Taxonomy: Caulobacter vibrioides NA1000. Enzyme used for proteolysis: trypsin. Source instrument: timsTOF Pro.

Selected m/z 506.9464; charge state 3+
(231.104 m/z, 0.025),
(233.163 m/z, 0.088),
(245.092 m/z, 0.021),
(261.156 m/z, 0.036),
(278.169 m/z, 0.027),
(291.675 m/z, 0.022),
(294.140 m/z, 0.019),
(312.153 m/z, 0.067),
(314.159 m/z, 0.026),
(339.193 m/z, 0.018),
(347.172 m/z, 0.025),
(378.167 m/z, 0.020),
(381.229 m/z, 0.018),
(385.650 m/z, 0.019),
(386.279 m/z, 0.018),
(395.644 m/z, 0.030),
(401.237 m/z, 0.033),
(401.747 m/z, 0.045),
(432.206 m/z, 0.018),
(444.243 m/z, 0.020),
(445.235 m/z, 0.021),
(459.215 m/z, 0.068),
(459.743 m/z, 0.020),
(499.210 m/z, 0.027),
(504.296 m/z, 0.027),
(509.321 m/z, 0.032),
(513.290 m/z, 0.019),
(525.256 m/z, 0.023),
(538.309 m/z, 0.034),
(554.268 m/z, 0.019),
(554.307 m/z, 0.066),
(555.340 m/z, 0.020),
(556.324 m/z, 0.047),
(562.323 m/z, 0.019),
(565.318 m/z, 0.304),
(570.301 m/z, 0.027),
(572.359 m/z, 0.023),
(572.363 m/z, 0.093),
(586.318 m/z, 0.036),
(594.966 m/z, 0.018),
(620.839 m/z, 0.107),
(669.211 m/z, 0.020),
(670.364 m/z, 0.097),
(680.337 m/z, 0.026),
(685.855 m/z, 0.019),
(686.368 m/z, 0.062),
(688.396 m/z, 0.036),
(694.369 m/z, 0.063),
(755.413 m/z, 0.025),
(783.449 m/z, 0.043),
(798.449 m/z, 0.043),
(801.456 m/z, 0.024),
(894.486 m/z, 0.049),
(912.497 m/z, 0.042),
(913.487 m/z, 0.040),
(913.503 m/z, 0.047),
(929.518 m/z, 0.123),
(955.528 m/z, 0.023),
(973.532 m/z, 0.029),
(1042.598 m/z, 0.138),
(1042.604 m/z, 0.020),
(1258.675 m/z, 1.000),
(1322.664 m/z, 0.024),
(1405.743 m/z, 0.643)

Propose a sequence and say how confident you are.
LFESIELDQIRR (99%)

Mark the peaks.
233.163 (a2) | 261.156 (b2) | 278.169 (y4-NH3++) | 513.290 (y8-NH3++) | 555.340 (y4-NH3) | 565.318 (y9++) | 572.363 (y4) | 620.839 (y10-H2O++) | 670.364 (y5-NH3) | 694.369 (y11-H2O++) | 783.449 (y6-NH3) | 912.497 (y7-NH3) | 913.503 (y7-NH3 M+1) | 929.518 (y7) | 1042.598 (y8) | 1258.675 (y10) | 1405.743 (y11)

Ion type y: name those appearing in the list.
y4, y7, y8, y9, y10 and y11.